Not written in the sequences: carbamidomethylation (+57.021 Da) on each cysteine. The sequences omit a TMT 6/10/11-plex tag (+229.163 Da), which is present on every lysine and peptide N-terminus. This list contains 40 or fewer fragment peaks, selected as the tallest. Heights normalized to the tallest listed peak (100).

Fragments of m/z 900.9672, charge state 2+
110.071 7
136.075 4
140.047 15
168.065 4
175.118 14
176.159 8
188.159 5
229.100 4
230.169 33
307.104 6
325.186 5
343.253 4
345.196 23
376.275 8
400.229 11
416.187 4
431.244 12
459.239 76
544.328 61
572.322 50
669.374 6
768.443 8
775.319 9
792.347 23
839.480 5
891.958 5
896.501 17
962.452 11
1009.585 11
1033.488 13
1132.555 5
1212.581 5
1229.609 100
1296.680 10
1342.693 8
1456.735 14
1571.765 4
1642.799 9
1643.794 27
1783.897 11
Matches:
- DNIPVAGIPMMNGSR | 99%
Modifications: only the fixed ones | Molecular formula: C73[13C]4H130N21[15N]O23S2 | Monoisotopic mass: 1799.9225 Da | Share of listed intensity explained: 80% | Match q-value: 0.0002 | Neutral mass: 1799.920 Da | Order taken from the database: P9-S14
Peak assignments:
175.118  y1
229.100  internal PM
230.169  cleaved tag
325.186  internal NIP
345.196  b1
416.187  y4-NH3
431.244  a2
459.239  b2
544.328  a3
572.322  b3
669.374  b4
768.443  b5
775.319  y7-NH3
792.347  y7
839.480  b6
891.958  precursor-H2O(2+)
896.501  b7
962.452  y9
1009.585  b8
1033.488  y10
1132.555  y11
1212.581  y12-NH3
1229.609  y12
1342.693  y13
1456.735  y14

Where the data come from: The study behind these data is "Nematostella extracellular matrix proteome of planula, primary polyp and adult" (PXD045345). This sample is of Nematostella vectensis origin. The sample: material: decellularized mesoglea (extracellular matrix). The protease here was trypsin. Acquisition was done on Q Exactive.